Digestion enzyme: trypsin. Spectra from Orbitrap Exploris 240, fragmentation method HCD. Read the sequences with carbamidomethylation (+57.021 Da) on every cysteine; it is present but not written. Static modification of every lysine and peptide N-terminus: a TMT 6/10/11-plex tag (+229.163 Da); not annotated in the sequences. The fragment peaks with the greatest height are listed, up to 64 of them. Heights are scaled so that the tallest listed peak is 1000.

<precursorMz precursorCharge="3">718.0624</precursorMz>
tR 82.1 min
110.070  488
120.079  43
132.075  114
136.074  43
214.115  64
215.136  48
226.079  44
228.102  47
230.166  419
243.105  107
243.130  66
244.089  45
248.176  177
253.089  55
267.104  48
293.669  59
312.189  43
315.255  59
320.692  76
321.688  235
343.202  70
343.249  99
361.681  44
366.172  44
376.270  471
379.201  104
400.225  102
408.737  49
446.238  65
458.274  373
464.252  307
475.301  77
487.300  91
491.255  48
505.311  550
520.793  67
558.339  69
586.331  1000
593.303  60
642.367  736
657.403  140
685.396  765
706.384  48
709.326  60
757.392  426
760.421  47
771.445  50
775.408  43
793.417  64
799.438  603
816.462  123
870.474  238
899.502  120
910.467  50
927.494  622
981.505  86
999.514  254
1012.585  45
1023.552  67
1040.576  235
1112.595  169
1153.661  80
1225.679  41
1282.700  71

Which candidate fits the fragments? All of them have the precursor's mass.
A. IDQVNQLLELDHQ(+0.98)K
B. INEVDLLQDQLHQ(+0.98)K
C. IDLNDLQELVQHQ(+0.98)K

A, i.e. IDQVNQLLELDHQ(+0.98)K.

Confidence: near certain
Fragment matches: 376.27: y1, 505.31: y2, 642.37: y3, 321.69: y3^2+, 757.39: y4, 379.20: y4^2+, 870.47: y5, 999.51: y6, 1112.60: y7, 1225.68: y8, 343.25: b1, 458.27: b2, 586.33: b3, 685.40: b4, 799.44: b5, 927.49: b6, 1040.58: b7, 1153.66: b8, 1282.70: b9, 487.30: y2-18, 981.51: y6-18, 491.26: y6-18^2+, 775.41: y11-17^2+, 910.47: b6-17, 1023.55: b7-17, 315.26: a1, 558.34: a3, 657.40: a4, 771.45: a5, 899.50: a6, 1012.59: a7, 214.12: VN internal, 215.14: LE-28 internal, 243.11: NQ internal, 243.13: LE internal, 244.09: DQ internal, 253.09: DH internal, 267.10: HQ(+0.98) internal, 366.17: LDH internal, 110.07: imm(H), 230.17: whole tag